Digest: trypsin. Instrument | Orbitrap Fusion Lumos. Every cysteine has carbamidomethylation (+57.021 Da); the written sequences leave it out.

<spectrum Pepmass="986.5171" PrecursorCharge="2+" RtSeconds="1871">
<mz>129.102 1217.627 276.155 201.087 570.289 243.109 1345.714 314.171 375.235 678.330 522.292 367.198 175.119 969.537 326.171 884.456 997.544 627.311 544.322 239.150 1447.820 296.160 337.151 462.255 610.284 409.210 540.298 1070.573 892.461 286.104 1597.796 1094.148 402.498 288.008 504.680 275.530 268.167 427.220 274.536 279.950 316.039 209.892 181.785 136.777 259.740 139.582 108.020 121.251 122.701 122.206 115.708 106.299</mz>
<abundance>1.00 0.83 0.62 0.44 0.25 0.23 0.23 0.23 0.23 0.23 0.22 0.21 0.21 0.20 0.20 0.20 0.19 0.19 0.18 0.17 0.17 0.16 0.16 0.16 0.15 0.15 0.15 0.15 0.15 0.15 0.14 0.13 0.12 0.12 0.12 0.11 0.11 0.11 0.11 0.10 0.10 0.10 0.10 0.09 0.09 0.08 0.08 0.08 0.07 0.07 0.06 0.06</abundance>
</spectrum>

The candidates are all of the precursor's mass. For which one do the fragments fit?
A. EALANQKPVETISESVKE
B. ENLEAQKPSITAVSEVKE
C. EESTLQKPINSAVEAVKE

(A)

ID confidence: 0.99
Peak identities:
  1217.63 y11
  276.16 y2
  201.09 b2
  1345.71 y12
  314.17 b3
  678.33 y6
  367.20 b4-H2O
  326.17 internal PVE
  627.31 b6
  296.16 b3-H2O
  462.26 y4
  610.28 b6-NH3
  540.30 internal PVETI
  892.46 y8
  1597.80 b15
  427.22 internal PVET